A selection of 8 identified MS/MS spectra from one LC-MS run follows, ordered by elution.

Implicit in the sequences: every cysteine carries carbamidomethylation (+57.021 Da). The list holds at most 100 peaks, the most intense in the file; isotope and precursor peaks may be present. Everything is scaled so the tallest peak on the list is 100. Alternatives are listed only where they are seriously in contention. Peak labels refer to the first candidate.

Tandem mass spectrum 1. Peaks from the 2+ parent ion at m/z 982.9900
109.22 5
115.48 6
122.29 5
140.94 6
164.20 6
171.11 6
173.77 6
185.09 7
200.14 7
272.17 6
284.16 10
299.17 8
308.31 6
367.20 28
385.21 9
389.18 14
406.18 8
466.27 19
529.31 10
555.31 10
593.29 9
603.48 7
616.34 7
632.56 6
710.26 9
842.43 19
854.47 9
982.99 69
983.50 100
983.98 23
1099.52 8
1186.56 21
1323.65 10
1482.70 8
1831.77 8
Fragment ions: 171.11 = internal AV; 185.09 = b2; 284.16 = b3; 367.20 = b4-H2O; 385.21 = b4; 466.27 = b5-H2O; 529.31 = y5; 555.31 = b6; 616.34 = y6; 842.43 = y8; 982.99 = precursor++; 983.50 = precursor++ isotope; 1099.52 = y10; 1186.56 = y11; 1323.65 = y12
Shortlist:
- (+42.01)-AAVTVASHSEQPESPGLSR - 99%
Elemental formula: C82H133N25O31
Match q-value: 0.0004
Measured neutral mass: 1963.965 Da

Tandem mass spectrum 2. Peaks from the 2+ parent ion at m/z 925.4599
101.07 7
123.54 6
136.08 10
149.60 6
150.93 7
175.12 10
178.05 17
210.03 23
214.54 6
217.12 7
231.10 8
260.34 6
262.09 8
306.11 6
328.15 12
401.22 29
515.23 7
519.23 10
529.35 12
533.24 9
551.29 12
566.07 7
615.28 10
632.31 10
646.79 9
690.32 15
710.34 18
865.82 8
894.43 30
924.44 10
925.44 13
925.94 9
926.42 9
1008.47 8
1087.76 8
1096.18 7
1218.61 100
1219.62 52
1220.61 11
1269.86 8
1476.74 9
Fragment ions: 175.12 = y1; 262.09 = internal NM(+15.99); 306.11 = internal M(+15.99)SA; 401.22 = y3; 515.23 = b5-H2O; 533.24 = b5; 615.28 = b6-NH3; 632.31 = b6; 710.34 = y6; 894.43 = y8; 1008.47 = y9; 1218.61 = y11; 1219.62 = y11 isotope; 1220.61 = b12-NH3
Shortlist:
- LNM(+15.99)SAVPINPSPPDPER - 90%
Elemental formula: C79H128N22O27S
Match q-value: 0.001
Organism: Marchantia polymorpha
Measured neutral mass: 1848.905 Da

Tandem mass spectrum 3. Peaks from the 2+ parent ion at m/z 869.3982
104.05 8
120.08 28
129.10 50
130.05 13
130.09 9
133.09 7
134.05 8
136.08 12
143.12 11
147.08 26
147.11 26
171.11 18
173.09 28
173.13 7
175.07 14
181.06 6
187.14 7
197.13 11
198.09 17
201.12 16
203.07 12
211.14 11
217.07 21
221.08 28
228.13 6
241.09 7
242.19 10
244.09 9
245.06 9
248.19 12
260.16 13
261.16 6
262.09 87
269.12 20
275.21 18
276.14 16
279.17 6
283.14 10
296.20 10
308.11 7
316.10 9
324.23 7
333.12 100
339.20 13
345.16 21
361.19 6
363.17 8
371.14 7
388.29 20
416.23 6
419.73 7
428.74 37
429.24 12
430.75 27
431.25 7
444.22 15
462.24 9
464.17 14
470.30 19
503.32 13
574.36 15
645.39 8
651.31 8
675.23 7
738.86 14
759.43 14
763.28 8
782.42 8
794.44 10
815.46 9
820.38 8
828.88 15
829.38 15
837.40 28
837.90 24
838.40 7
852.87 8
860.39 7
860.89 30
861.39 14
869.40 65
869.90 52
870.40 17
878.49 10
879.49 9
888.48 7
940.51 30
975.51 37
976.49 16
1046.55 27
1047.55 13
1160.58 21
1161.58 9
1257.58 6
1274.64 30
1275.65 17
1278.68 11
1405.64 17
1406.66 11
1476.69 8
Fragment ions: 104.05 = imm. M; 129.10 = y1-H2O; 130.09 = y1-NH3; 147.11 = y1; 198.09 = b2-CH4SO; 245.06 = b2-NH3; 262.09 = b2; 269.12 = b3-CH4SO; 275.21 = y2; 316.10 = b3-NH3; 333.12 = b3; 388.29 = y3; 464.17 = b4; 503.32 = y4; 574.36 = y5; 645.39 = y6; 675.23 = b6-NH3; 738.86 = y14++; 759.43 = y7; 763.28 = b7; 837.40 = precursor-CH4SO++; 837.90 = precursor-CH4SO++ isotope; 838.40 = precursor-CH4SO++ 2nd isotope; 860.39 = precursor-H2O++; 860.89 = precursor-NH3++; 861.39 = precursor-NH3++ isotope; 869.40 = precursor++; 869.90 = precursor++ isotope; 888.48 = y8; 975.51 = y9; 1046.55 = y10; 1160.58 = y11; 1161.58 = y11 isotope; 1257.58 = y12-NH3; 1274.64 = y12; 1275.65 = y12 isotope; 1476.69 = y14
Shortlist:
- M(+15.99)NAMNNASENAADLKK - 99%
Elemental formula: C68H116N22O27S2
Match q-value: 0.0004
Measured neutral mass: 1736.782 Da

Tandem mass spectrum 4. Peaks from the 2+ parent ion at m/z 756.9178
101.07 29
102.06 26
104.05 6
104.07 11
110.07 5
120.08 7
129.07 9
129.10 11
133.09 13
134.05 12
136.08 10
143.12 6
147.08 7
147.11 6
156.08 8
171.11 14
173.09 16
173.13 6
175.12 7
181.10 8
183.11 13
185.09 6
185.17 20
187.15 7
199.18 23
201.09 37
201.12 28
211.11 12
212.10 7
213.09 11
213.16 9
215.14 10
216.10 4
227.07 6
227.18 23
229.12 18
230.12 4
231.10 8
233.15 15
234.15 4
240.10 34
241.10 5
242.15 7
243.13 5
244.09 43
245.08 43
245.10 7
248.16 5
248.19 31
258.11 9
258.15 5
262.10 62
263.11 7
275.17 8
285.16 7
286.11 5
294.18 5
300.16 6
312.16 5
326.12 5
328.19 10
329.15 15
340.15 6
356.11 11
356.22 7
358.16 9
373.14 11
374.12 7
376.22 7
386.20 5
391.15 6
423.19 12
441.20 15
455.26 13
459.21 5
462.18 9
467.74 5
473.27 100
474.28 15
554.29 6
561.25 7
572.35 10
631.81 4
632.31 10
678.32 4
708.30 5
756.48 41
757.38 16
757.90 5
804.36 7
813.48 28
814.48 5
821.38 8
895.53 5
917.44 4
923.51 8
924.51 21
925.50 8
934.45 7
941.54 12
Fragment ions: 101.07 = imm. Q; 102.06 = a1; 129.10 = y1-H2O; 147.11 = y1; 201.12 = a2; 211.11 = b2-H2O; 229.12 = b2; 242.15 = internal GAL; 258.15 = y2-NH3; 275.17 = y2; 340.15 = b3-H2O; 358.16 = b3; 376.22 = y3; 441.20 = b4-H2O; 455.26 = y4-H2O; 459.21 = b4; 473.27 = y4; 474.28 = y4 isotope; 554.29 = b5-H2O; 572.35 = y5; 813.48 = y8; 924.51 = y9-NH3; 941.54 = y9
Shortlist:
- EVETLQGALVPTQK - 99%
Elemental formula: C66H113N17O23
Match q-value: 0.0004
Measured neutral mass: 1511.821 Da

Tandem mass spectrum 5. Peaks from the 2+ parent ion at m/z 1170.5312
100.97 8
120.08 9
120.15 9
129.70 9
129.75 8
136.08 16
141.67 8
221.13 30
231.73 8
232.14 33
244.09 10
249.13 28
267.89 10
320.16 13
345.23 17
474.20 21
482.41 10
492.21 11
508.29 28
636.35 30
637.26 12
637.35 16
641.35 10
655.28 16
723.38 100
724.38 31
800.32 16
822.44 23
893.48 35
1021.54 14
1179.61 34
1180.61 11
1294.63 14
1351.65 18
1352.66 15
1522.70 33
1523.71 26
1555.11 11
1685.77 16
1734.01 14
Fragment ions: 120.08 = imm. F; 136.08 = imm. Y; 221.13 = a2; 232.14 = y2; 244.09 = internal AGD; 249.13 = b2; 320.16 = b3; 345.23 = y3; 474.20 = b5-H2O; 492.21 = b5; 508.29 = y4; 636.35 = y6; 637.26 = b6-H2O; 637.35 = y6 isotope; 655.28 = b6; 723.38 = y7; 724.38 = y7 isotope; 800.32 = b7-H2O; 822.44 = y8; 893.48 = y9; 1021.54 = y10; 1179.61 = y12; 1180.61 = y12 isotope; 1294.63 = y13; 1351.65 = y14; 1352.66 = y14 isotope; 1522.70 = y16; 1523.71 = y16 isotope; 1685.77 = y17
Shortlist:
- TFAGDYYGNGDGTQAVSGAYLGR - 99%
Elemental formula: C102H146N28O36
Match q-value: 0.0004
Organism: Marchantia polymorpha
Measured neutral mass: 2339.048 Da

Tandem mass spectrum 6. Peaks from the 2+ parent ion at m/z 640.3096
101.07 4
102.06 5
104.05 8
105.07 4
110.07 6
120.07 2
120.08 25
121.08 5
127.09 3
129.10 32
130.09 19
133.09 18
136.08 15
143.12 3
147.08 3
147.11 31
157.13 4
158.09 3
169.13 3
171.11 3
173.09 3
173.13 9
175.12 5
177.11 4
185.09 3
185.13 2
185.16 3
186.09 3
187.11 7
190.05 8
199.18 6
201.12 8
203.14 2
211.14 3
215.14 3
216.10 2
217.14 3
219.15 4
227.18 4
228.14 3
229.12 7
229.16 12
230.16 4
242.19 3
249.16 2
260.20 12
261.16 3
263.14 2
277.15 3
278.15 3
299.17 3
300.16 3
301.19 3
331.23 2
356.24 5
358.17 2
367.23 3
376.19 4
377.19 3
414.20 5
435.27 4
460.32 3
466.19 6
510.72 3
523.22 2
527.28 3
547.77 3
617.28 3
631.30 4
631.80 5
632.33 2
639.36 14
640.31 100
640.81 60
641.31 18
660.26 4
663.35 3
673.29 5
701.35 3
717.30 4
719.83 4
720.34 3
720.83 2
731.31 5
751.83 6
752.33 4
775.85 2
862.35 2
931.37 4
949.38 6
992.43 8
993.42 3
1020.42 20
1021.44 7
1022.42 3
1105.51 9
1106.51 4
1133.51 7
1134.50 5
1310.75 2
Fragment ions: 102.06 = imm. E; 104.05 = imm. M; 129.10 = y1-H2O; 130.09 = y1-NH3; 147.11 = y1; 242.19 = y2-H2O; 260.20 = y2; 331.23 = y3; 466.19 = b9-H2O++; 510.72 = b10++; 617.28 = b5; 631.30 = precursor-H2O++; 631.80 = precursor-NH3++; 640.31 = precursor++; 640.81 = precursor++ isotope; 641.31 = precursor++ 2nd isotope; 663.35 = y7; 731.31 = b7; 862.35 = b8; 931.37 = b9-H2O; 949.38 = b9; 992.43 = a10; 1020.42 = b10; 1105.51 = a11; 1106.51 = a11 isotope; 1133.51 = b11
Shortlist:
- AMREEGGMSAIK - 99%
Elemental formula: C51H90N16O18S2
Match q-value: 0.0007
Measured neutral mass: 1278.605 Da

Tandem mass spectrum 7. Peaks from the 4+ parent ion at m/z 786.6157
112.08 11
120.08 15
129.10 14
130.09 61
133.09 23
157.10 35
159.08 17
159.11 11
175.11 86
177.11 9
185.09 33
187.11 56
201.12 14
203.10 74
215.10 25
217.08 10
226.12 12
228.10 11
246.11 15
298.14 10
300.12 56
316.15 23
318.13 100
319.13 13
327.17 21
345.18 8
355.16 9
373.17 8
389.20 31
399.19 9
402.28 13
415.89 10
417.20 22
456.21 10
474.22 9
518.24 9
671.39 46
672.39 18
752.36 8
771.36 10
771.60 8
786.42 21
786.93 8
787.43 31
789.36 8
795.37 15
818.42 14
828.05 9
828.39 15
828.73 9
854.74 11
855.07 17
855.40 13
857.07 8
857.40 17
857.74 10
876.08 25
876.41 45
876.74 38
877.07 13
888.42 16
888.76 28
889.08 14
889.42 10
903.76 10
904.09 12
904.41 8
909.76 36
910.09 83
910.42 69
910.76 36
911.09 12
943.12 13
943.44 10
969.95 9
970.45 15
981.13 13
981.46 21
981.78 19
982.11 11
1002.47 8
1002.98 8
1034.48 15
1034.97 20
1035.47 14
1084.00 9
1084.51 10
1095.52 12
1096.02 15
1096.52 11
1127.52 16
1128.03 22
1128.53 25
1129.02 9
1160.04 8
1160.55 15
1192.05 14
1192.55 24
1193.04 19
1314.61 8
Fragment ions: 129.10 = y1-H2O; 130.09 = y1-NH3; 159.08 = internal TG; 159.11 = internal SV-CO; 175.11 = a2; 185.09 = b2-H2O; 187.11 = internal SV; 201.12 = internal VT; 203.10 = b2; 215.10 = internal DV; 217.08 = internal TD; 228.10 = internal TGS-H2O; 246.11 = internal TGS; 298.14 = internal TDV-H2O; 300.12 = b3-H2O; 316.15 = internal TDV; 318.13 = b3; 319.13 = b3 isotope; 327.17 = internal TDK-H2O; 345.18 = internal TDK; 389.20 = a4; 399.19 = b4-H2O; 402.28 = y3; 417.20 = b4; 474.22 = internal ETDK; 518.24 = b5; 671.39 = y6; 672.39 = y6 isotope; 789.36 = y14-NH3++; 795.37 = b16-NH3++; 818.42 = y7; 828.05 = y22+++; 828.39 = y22+++ isotope; 828.73 = y22+++ 2nd isotope; 857.07 = y23+++; 857.40 = y23+++ isotope; 857.74 = y23+++ 2nd isotope; 876.08 = y24+++; 876.41 = y24+++ isotope; 876.74 = y24+++ 2nd isotope; 877.07 = y24+++ 3rd isotope; 909.76 = y25+++; 910.09 = y25+++ isotope; 910.42 = y25+++ 2nd isotope; 910.76 = y25+++ 3rd isotope; 969.95 = y17++; 970.45 = y17++ isotope; 981.13 = y27+++; 981.46 = y27+++ isotope; 1002.47 = y18-CH4SO++; 1002.98 = y18-CH4SO++ isotope; 1034.48 = y18++; 1034.97 = y18++ isotope; 1035.47 = y18++ 2nd isotope; 1084.00 = y19++; 1084.51 = y19++ isotope; 1095.52 = y20-CH4SO++; 1096.02 = y20-CH4SO++ isotope; 1096.52 = y20-CH4SO++ 2nd isotope; 1127.52 = y20++; 1128.03 = y20++ isotope; 1128.53 = y20++ 2nd isotope; 1129.02 = y20++ 3rd isotope; 1160.04 = y21-CH4SO++; 1160.55 = y10-H2O; 1192.05 = y21++; 1192.55 = y21++ isotope; 1193.04 = y21++ 2nd isotope
Shortlist:
- TTDVTGSVESVETDKGEETNM(+15.99)VM(+15.99)PGDRVK - 99%
Elemental formula: C126H211N35O54S2
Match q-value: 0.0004
Measured neutral mass: 3142.434 Da

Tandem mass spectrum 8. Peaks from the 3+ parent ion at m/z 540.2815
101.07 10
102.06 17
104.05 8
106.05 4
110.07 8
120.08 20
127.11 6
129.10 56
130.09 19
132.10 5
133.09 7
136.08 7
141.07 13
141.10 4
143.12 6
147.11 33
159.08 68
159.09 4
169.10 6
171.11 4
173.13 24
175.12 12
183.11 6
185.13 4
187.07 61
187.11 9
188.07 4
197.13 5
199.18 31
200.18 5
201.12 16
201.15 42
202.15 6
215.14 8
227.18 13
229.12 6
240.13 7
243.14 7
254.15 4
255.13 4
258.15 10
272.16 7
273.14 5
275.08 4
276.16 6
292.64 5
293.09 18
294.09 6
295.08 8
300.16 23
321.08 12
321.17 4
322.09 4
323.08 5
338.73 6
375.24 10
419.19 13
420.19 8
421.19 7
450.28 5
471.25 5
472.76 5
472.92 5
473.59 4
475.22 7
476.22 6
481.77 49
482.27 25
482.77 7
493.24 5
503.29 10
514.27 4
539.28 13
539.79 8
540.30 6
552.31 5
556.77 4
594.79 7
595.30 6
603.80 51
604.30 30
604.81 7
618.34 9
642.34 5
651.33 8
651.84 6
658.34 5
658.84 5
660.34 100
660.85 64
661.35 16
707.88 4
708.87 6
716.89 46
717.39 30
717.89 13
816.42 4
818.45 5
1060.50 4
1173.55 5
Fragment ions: 102.06 = imm. E; 129.10 = y1-H2O; 130.09 = y1-NH3; 147.11 = y1; 159.08 = a2; 185.13 = internal AL; 187.07 = b2; 188.07 = b2 isotope; 199.18 = internal LL-CO; 200.18 = internal LL-CO isotope; 201.12 = internal DL-CO; 215.14 = internal LE-CO; 227.18 = internal LL; 229.12 = internal DL; 243.14 = internal LE; 258.15 = y2-H2O; 272.16 = a3; 276.16 = y2; 300.16 = b3; 472.76 = y9-H2O++; 481.77 = y9++; 482.27 = y9++ isotope; 482.77 = y9++ 2nd isotope; 594.79 = y11-H2O++; 595.30 = y11-H2O++ isotope; 603.80 = y11++; 604.30 = y11++ isotope; 604.81 = y11++ 2nd isotope; 651.33 = y12-H2O++; 651.84 = y12-H2O++ isotope; 660.34 = y12++; 660.85 = y12++ isotope; 661.35 = y12++ 2nd isotope; 707.88 = y13-H2O++; 716.89 = y13++; 717.39 = y13++ isotope; 717.89 = y13++ 2nd isotope
Shortlist:
- DALLEDLRASTGTEK - 90%
Elemental formula: C67H115N19O27
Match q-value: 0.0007
Measured neutral mass: 1617.823 Da

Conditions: Organism of origin: Marchantia polymorpha. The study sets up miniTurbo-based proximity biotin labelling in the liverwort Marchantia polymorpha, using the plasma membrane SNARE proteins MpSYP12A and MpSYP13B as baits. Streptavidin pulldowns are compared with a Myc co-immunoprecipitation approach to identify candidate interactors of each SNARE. Digestion of the proteins employed trypsin. The instrument was Q Exactive, and the fragmentation method was HCD.